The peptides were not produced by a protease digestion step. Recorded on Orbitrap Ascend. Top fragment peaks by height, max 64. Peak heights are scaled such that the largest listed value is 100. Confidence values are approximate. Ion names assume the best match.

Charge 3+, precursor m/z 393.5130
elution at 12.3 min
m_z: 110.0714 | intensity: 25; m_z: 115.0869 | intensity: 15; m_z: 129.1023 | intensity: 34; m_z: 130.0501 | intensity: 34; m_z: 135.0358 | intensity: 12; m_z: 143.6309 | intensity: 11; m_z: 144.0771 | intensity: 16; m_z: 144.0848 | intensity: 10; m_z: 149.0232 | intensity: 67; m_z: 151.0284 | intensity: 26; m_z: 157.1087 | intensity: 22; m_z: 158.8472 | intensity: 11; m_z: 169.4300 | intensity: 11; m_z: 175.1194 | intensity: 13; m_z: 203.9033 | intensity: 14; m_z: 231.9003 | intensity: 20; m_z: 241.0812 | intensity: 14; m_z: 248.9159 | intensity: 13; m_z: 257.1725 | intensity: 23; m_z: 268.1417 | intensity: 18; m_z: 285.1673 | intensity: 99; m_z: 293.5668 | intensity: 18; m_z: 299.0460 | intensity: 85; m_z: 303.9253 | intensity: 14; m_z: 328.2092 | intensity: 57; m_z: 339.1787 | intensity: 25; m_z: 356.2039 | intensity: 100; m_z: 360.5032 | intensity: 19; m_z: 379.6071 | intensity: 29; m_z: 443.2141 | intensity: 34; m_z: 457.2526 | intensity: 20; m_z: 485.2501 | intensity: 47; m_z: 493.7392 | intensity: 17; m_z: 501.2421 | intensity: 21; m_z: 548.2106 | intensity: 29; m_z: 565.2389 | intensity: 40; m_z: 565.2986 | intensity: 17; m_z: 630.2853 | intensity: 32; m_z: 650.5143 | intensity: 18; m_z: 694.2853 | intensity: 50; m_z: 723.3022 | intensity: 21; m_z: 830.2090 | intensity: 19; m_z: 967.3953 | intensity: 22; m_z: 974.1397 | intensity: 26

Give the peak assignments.
* 565.2389 = y4
* 694.2853 = y5
* 285.1673 = b2
* 356.2039 = b3
* 485.2501 = b4
* 443.2141 = b7++
* 501.2421 = y4-CH4SO
* 548.2106 = y4-NH3
* 630.2853 = y5-CH4SO
* 268.1417 = b2-NH3
* 339.1787 = b3-NH3
* 257.1725 = a2
* 328.2092 = a3
* 457.2526 = a4

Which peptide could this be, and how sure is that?
RQAEEDRQM(ox)
Posterior probability: 99%
Alternative assignments: none found

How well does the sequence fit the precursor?
Calculated m/z 393.5121 implies an error of +2.2 ppm.